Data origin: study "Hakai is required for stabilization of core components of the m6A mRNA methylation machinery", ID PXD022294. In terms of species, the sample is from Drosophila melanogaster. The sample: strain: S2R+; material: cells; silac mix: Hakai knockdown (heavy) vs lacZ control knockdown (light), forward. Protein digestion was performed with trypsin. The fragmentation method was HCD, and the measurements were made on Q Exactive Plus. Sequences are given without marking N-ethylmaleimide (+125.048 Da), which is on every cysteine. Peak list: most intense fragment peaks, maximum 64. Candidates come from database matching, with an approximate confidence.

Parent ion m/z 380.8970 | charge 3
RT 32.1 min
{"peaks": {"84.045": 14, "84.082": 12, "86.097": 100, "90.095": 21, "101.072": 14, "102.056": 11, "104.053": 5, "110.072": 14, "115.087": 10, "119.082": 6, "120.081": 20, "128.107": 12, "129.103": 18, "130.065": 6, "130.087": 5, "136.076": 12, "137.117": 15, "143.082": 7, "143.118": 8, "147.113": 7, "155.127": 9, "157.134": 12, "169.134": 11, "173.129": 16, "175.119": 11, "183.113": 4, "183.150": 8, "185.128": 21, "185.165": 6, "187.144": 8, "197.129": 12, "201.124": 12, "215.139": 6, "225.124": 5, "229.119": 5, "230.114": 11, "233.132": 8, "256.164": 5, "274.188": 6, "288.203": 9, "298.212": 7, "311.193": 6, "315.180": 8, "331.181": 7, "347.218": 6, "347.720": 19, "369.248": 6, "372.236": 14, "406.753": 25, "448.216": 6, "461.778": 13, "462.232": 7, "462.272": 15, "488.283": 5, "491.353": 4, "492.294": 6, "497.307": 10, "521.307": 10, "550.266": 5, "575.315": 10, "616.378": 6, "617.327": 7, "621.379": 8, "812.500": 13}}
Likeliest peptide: VTQPVKAELR
Est. probability: 99%
Modified residues: none | Chemical formula: C50H89N15O15 | Monoisotopic mass: 1139.6663 Da | Mass error: +2.5 ppm | Share of listed intensity explained: 40% | Protein match: Serine/threonine-protein phosphatase PP2A 65 kDa regulatory subunit (Pp2A-29B, P36179) | Position in protein: 160-169 | Organism: Drosophila melanogaster
Fragment matches: 86.10 immonium L/I | 406.75 y7^2 | 173.13 a2 | 462.27 y8-NH3^2 | 84.05 immonium E-H2O | 101.07 immonium Q | 461.78 y8-H2O^2 | 812.50 y7 | 84.08 immonium K-NH3 | 201.12 b2 | 102.06 immonium E | 175.12 y1 | 521.31 y9^2 | 288.20 y2 | 616.38 y5 | 488.28 y4 | 183.11 b2-H2O